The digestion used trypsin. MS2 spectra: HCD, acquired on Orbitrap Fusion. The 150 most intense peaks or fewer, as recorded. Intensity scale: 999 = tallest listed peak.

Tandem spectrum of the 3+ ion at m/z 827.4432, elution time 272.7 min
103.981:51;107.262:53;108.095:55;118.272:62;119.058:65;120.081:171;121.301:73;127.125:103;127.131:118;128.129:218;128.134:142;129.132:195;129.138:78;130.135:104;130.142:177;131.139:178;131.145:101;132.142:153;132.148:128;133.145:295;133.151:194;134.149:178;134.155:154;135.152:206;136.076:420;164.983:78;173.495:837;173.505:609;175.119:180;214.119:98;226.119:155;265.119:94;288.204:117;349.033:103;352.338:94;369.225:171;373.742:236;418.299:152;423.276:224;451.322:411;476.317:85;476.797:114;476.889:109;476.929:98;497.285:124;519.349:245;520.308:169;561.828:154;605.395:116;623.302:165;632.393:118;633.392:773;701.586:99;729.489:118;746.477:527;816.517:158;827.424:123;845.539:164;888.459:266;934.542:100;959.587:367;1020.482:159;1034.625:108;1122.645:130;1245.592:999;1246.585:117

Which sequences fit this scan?
[TMTpro]-TNLIVNYLPQNMTQEELR
ID confidence: very high, 99%

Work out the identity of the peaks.
175.119 (y1), 288.204 (y2), 1020.482 (y8), 1245.592 (y10), 623.302 (y10++), 520.308 (b2), 633.392 (b3), 746.477 (b4), 845.539 (b5), 959.587 (b6), 1122.645 (b7), 605.395 (a3), 214.119 (internal VN), 226.119 (internal PQ), 136.076 (immonium Y), 127.125 (reporter), 127.131 (reporter), 128.129 (reporter), 128.134 (reporter), 129.132 (reporter), 129.138 (reporter), 130.135 (reporter), 130.142 (reporter), 131.139 (reporter), 131.145 (reporter), 132.142 (reporter), 132.148 (reporter), 133.145 (reporter), 133.151 (reporter), 134.149 (reporter), 134.155 (reporter), 135.152 (reporter), 1246.585 (y10 iso1)

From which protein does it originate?
ELAV-like protein 1 (Elavl1, P70372), residues 20 to 37.